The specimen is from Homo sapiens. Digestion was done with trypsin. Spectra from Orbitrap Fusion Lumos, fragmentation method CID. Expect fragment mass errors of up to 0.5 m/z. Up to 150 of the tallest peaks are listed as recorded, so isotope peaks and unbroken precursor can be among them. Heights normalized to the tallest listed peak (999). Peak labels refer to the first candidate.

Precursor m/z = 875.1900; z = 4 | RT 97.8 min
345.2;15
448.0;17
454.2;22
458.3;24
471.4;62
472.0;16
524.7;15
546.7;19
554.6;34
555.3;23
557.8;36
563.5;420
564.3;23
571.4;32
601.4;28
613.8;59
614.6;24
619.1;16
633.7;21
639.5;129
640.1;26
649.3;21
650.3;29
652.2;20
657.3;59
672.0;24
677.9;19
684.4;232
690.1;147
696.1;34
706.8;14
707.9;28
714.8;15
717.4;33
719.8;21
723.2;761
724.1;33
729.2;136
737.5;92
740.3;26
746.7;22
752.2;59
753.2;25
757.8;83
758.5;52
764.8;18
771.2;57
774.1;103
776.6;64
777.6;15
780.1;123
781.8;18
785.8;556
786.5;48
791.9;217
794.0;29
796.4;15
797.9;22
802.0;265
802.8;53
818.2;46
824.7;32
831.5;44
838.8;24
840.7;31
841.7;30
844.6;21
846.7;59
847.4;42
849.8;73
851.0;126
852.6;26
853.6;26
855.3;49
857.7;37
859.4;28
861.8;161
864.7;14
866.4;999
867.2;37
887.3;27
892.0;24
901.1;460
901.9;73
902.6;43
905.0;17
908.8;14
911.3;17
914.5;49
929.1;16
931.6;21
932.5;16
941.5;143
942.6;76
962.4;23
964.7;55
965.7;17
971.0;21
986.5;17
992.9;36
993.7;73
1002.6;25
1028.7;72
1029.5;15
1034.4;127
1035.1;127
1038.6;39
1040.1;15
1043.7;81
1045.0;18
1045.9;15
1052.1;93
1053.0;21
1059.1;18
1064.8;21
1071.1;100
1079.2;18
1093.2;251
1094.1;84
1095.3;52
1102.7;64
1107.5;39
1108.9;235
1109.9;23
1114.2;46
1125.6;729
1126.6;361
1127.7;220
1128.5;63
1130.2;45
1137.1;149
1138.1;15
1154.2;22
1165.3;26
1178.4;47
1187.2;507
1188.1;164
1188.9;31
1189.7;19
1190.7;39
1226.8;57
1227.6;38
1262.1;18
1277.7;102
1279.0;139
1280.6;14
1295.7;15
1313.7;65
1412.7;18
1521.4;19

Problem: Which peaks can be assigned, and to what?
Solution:
458.3	y4
571.4	y5 +L
844.6	y8 +SAD
941.5	y9 +P
1028.7	y10 +S
1125.6	y11 +P
563.5	y11²⁺
1313.7	y13 +ST
737.5	b12²⁺
802.0	b13²⁺ +E
901.1	b15²⁺ +PT
1043.7	b18²⁺ +PST
1093.2	b19²⁺ +V
1187.2	b21²⁺ +ST
1279.0	b23²⁺ +PS
791.9	y16-H2O²⁺
1034.4	b18-H2O²⁺
942.6	y9+i
1029.5	y10+i
1126.6	y11+i

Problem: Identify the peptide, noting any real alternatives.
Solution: [TMT6plex]-RDPSSNDINGGMEPTPSTVSTPSPSADLLGLR
P(correct): 99%

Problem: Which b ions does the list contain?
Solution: b12, b13, b15, b18, b19, b21 and b23.

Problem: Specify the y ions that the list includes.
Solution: y4, y5, y8, y9, y10, y11 and y13.

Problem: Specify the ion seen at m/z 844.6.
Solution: At m/z 844.6: y8, corresponding to the last 8 residues (SADLLGLR), charge 1+.